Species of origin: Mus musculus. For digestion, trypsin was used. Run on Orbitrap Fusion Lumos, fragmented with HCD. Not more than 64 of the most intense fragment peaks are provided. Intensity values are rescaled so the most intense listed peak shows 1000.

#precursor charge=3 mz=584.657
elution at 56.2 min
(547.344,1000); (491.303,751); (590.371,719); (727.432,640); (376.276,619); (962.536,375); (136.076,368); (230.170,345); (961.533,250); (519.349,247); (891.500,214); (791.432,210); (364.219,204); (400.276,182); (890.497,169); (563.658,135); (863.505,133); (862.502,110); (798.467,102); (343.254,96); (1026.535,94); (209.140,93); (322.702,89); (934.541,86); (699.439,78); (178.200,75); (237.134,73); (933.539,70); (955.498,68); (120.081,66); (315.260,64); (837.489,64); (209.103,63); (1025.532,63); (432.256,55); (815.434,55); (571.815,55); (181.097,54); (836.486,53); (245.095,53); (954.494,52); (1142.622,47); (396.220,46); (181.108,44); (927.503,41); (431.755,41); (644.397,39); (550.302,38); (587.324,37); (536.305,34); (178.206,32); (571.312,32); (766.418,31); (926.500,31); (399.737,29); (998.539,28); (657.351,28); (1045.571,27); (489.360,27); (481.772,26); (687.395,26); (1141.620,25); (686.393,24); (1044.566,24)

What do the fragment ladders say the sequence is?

The 3+ precursor at m/z 584.657 corresponds to a neutral mass of 1750.949 Da.

y ladder from the C-terminus, baseline water + proton = 19.018:
y1 376.276: +357.258 = K(+229.16)
y2 491.303: +115.027 = D
y3 590.371: +99.068 = V
y4 727.432: +137.061 = H
y5 798.467: +71.035 = A
y6 961.533: +163.066 = Y
Delta (MH+ - last y): 790.42 = a stretch of undetermined residues

For the b series, read from the N-terminus and start from a proton (1.007):
b1 343.254: +342.247 = L/I with the terminal +229.16
b2 400.276: +57.022 = G
b3 547.344: +147.068 = F
b4 644.397: +97.053 = P
b5 791.432: +147.035 = M(+15.99)
b6 954.494: +163.062 = Y
b7 1025.532: +71.038 = A

[TMT6plex]-LGFPM[Oxidation]YAHVDK[TMT6plex], calculated mass 1750.948 Da, is the peptide that was matched. The masses do not tell L from I, so that choice is not read from the ladders.

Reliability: 99%
Assigned peaks: 376.28 [y1]; 491.30 [y2]; 590.37 [y3]; 727.43 [y4]; 364.22 [y4++]; 798.47 [y5]; 399.74 [y5++]; 961.53 [y6]; 343.25 [b1]; 400.28 [b2]; 547.34 [b3]; 644.40 [b4]; 791.43 [b5]; 954.49 [b6]; 1025.53 [b7]; 1044.57 [y7-CH4SO]; 1141.62 [y8-CH4SO]; 890.50 [b6-CH4SO]; 315.26 [a1]; 519.35 [a3]; 926.50 [a6]; 181.11 [internal AH-CO]; 209.10 [internal AH]; 209.14 [internal HV-CO]; 237.13 [internal HV]; 245.10 [internal PM[Oxidation]]; 120.08 [immonium F]; 136.08 [immonium Y]; 230.17 [cleaved tag]; 1045.57 [y7-CH4SO isotope]